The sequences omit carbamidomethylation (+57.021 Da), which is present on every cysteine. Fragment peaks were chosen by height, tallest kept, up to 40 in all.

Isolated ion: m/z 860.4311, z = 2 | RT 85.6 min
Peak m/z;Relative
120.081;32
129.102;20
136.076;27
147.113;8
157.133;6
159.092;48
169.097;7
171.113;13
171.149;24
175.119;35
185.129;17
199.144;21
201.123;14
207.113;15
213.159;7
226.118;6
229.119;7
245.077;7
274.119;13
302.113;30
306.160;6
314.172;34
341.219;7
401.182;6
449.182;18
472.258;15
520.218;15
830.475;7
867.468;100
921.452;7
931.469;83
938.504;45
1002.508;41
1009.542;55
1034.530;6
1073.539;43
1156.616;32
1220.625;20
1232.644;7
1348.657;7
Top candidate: VVDWFAAPEQAALM[Oxidation]R
Conf.: 99%
Not ruled out: none found
Modified residues: oxidation on M14 | Formula: C78H118N20O22S | Theoretical neutral mass: 1718.8450 Da | Error: +1.5 ppm | Share of listed intensity explained: 80% | Cleavages seen: 7 of 14 | Measured neutral mass: 1718.848 Da | Stretches of unproven order: P8-M14
Peak assignments:
| m/z | ion |
|---|---|
| 175.119 | y1 +R |
| 931.469 | y8 |
| 1002.508 | y9 +A |
| 1073.539 | y10 +A |
| 1220.625 | y11 +F |
| 199.144 | b2 +VV |
| 314.172 | b3 +D |
| 867.468 | y8-CH4SO |
| 938.504 | y9-CH4SO |
| 1009.542 | y10-CH4SO |
| 1156.616 | y11-CH4SO |
| 171.149 | a2 |
| 157.133 | int(AL-CO) |
| 169.097 | int(AP) |
| 185.129 | int(AL) |
| 274.119 | int(DW-CO) |
| 302.113 | int(DW) |
| 401.182 | int(VDW) |
| 449.182 | int(DWF) |
| 520.218 | int(DWFA) |
| 120.081 | immonium F |
| 159.092 | immonium W |

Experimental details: Sample source (organism): Phaeocystis antarctica. Enzyme used for proteolysis: trypsin. Source instrument: Q Exactive.